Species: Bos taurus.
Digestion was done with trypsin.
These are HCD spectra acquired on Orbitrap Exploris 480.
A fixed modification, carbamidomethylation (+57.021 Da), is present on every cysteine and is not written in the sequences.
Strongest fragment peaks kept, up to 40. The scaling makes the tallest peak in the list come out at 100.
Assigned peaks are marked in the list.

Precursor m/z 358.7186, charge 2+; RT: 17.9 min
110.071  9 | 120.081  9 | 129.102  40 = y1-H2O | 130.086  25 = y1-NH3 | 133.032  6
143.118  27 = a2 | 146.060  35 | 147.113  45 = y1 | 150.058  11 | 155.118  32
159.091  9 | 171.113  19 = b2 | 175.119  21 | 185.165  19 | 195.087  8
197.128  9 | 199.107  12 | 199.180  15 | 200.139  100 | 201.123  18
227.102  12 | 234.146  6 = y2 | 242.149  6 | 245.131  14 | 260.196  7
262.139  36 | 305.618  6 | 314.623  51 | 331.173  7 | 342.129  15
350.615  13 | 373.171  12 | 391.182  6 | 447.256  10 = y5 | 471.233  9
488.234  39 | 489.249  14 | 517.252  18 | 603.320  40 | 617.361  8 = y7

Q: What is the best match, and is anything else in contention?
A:
1. VAVAAASK [98%]

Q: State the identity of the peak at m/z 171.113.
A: You are looking at b2 at m/z 171.113, which corresponds to the first 2 residues (VA), charge 1+.

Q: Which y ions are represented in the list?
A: y1, y2, y5 and y7.

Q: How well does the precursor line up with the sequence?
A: The theoretical m/z is 358.7187, which gives an error of -0.3 ppm.